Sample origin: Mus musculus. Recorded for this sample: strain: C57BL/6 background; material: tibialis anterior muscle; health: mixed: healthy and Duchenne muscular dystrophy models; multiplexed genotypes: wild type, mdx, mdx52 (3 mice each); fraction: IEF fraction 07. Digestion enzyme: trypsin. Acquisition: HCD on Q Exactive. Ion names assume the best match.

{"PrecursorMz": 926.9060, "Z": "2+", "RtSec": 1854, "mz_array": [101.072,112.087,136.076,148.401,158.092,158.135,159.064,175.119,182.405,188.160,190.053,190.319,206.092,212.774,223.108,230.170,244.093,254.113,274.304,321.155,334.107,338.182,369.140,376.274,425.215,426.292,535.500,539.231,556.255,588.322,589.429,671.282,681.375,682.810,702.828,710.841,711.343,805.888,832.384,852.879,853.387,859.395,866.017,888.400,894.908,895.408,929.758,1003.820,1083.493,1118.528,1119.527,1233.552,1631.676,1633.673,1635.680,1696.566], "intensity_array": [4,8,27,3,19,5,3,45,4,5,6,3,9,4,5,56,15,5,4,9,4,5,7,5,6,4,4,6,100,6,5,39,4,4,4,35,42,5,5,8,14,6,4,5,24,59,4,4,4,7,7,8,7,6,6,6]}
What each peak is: {"175.119": "y1 +R", "338.182": "y2 +Y", "425.215": "y3 +S", "556.255": "y4 +M", "671.282": "y5 +D", "710.841": "y9^2+", "832.384": "y11^2+ +QD", "190.053": "b1 +[Acetyl]-M[Oxidation]", "158.092": "y1-NH3", "321.155": "y2-NH3", "539.231": "y4-NH3", "254.113": "b2-CH4SO", "369.140": "b3-CH4SO", "1118.528": "b7-CH4SO", "1233.552": "b8-CH4SO", "894.908": "p-CH4SO^2+", "244.093": "int QD", "334.107": "int DMS", "588.322": "int K[TMT6plex]DD", "101.072": "Imm-Q", "112.087": "Imm-R-NH3", "136.076": "Imm-Y", "230.170": "tag ion", "711.343": "y9^2+ M+1", "1119.527": "b7-CH4SO M+1"}
Peptide: [Acetyl]-M[Oxidation]QDYNK[TMT6plex]DDMSYR
Posterior probability: 0.99
Mods: acetylation on the N-terminus, oxidation on M1 and a TMT 6/10/11-plex tag on K6; Formula: C74[13C]4H118N19[15N]O28S2; Calculated monoisotopic mass: 1851.7970 Da; Explained intensity: 70%; Backbone bonds with an ion: 7 of 11; Protein's organism: Mus musculus; Stretches of unproven order: Q2-D3, Y4-D7